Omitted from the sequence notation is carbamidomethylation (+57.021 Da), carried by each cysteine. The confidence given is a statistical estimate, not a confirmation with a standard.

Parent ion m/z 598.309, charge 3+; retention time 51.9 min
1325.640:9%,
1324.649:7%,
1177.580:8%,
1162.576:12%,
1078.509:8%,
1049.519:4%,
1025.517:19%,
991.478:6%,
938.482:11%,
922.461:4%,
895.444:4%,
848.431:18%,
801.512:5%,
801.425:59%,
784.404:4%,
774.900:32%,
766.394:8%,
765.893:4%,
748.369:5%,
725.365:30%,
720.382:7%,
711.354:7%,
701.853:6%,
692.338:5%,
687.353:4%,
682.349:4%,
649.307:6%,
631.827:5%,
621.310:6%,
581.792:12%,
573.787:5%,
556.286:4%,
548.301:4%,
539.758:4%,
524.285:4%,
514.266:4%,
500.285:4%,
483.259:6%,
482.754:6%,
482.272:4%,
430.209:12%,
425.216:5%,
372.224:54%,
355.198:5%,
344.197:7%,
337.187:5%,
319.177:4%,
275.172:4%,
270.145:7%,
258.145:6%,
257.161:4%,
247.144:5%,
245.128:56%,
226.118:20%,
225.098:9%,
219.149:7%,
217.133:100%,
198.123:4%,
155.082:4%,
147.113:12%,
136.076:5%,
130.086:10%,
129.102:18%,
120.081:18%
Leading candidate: PFVSTVHSHPGFQPQK
Confidence: very high
Chemical formula: C83H121N23O22; Matched intensity: 79%; Bond coverage: 12 of 15; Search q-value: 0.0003; Protein: SWI/SNF-related matrix-associated actin-dependent regulator of chromatin subfamily E member 1-like isoform X1 (LOC113500358, A0A7E5W8B8); Taxon: Trichoplusia ni; Termini: one end was not made by the enzyme
Fragment matches:
- 217.133: a2
- 801.425: y7
- 245.128: b2
- 372.224: y3
- 774.900: y14++
- 725.365: y13++
- 226.118: QP internal
- 1025.517: y9
- 120.081: immonium F
- 129.102: y1-H2O
- 848.431: y15++
- 1162.576: y10
- 581.792: y10++
- 147.113: y1
- 430.209: PGFQ internal
- 938.482: y8
- 130.086: y1-NH3
- 225.098: HS internal
- 344.197: b3
- 711.354: b13++
- 219.149: FV-CO internal
- 258.145: y2-NH3
- 483.259: y4-NH3
- 573.787: b11++
- 425.216: STVH internal
- 355.198: y3-NH3
- 247.144: FV internal
- 482.272: y4-H2O
- 155.082: PG internal
- 500.285: y4
- 784.404: y7-NH3
- 198.123: QP-CO internal
- 765.893: y14-H2O++
- 275.172: y2
- 257.161: y2-H2O
- 514.266: b5-H2O

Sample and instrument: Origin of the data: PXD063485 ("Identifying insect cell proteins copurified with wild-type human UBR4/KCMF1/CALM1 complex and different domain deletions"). Sample source (organism): Trichoplusia ni. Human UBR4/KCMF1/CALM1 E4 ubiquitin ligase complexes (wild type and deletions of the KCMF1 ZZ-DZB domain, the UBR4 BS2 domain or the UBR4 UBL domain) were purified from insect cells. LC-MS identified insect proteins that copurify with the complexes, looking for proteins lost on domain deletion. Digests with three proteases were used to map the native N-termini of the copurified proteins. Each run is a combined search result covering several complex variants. Sample conditions: strain: High Five cells; material: purified recombinant human UBR4/KCMF1/CALM1 complex with copurified insect proteins; extract: HisTrap affinity and size-exclusion purification. Proteins were cut into peptides with trypsin. Spectra from Orbitrap Exploris 480, fragmentation method HCD.